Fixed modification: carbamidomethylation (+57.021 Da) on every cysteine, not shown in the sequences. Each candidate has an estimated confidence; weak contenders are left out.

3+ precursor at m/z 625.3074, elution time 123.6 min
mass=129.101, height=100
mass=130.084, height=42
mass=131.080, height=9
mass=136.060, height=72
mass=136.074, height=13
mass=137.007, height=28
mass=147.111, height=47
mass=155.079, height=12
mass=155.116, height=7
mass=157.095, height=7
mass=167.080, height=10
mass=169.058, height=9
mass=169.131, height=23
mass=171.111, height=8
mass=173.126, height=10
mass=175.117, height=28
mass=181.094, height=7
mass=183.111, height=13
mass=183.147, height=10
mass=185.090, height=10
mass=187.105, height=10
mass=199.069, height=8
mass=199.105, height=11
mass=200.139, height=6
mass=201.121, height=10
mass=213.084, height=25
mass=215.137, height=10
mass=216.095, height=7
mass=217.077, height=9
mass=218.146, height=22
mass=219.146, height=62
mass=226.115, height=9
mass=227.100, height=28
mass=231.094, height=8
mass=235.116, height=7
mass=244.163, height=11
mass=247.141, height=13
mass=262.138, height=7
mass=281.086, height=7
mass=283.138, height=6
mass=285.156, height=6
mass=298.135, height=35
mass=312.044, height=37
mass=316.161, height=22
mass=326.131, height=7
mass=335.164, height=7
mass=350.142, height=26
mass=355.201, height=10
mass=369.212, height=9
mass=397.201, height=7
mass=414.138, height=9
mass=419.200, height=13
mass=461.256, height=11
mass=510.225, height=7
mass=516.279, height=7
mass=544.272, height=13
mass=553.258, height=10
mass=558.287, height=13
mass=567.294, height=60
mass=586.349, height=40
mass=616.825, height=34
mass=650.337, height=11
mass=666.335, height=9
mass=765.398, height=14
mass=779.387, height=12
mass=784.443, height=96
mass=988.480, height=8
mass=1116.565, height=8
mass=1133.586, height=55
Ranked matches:
1. VFS(ph)LDVPDHPTPTGLAK 0.99
Modifications: phosphorylation on S3
Molecular formula: C82H129N20O28P
Theoretical neutral mass: 1872.9023 Da
Precursor error: -1.0 ppm
Intensity explained: 59%
Bonds covered: 9 of 16
From protein: RCG59981 (Elfn2, A6HSL8)
Precursor neutral mass: 1872.900 Da
Order not fixed by the main ion series: V1-F2, L4-D5, P7-D8, P10-T11, P12-L15
Identified fragments: 147.111: y1; 218.146: y2; 586.349: y6; 784.443: y8; 461.256: y9++; 1133.586: y11; 567.294: y11++; 616.825: y12++; 247.141: b2; 414.138: b3; 129.101: y1-H2O; 130.084: y1-NH3; 200.139: y2-H2O; 201.121: y2-NH3; 1116.565: y11-NH3; 558.287: y11-H2O++; 765.398: y15-H3PO4++; 316.161: b3-H3PO4; 544.272: b5-H3PO4; 219.146: a2; 171.111: internal-GL; 181.094: internal-PT-H2O; 185.090: internal-PD-CO; 199.105: internal-PT; 213.084: internal-PD; 235.116: internal-HP; 281.086: internal-S(ph)L; 350.142: internal-PDH; 397.201: internal-PTPT

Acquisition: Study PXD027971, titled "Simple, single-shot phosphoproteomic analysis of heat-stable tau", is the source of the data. The study's record names Macaca mulatta and Rattus norvegicus. The peptides come from proteins digested with trypsin. Spectra were acquired on Q Exactive.